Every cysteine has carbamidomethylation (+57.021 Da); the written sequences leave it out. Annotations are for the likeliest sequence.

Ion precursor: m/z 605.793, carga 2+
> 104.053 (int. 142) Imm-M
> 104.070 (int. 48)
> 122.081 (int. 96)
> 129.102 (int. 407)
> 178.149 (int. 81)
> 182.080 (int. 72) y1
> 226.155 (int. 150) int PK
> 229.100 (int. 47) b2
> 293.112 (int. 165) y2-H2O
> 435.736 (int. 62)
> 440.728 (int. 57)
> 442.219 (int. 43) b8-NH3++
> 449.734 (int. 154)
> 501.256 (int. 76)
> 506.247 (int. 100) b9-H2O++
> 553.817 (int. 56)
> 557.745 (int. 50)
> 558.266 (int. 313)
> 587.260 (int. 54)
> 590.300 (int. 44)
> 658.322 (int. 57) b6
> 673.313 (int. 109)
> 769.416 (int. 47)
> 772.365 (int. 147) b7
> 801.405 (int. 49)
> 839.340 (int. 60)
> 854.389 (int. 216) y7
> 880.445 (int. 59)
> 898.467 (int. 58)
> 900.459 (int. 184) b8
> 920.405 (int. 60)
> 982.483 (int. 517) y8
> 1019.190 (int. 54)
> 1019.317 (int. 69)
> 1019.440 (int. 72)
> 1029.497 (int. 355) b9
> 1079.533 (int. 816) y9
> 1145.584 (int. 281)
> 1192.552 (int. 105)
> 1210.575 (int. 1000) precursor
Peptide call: MPKSDVNKEY
Posterior probability: 99%
Other possibilities: none
Explained intensity: 61%; Protein: Pre-mRNA-splicing factor RBM22 (RBM22, Q9NW64); Neutral mass: 1209.571 Da; Order not fixed by the main ion series: S4-V6

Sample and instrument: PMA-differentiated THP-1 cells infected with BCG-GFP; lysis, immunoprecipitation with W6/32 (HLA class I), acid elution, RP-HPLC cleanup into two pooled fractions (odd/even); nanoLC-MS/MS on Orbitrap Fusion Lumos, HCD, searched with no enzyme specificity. Experimental condition: organism: Homo sapiens infected with Mycobacterium bovis BCG; strain: THP-1; material: macrophage-like cells (PMA-differentiated); treatment: infection with BCG-GFP; extract: HLA class I-bound peptides (W6/32 immunoprecipitation); fraction: pooled odd HPLC fractions. No protease digestion was performed before the peptides were measured. MS instrument: Orbitrap Fusion Lumos.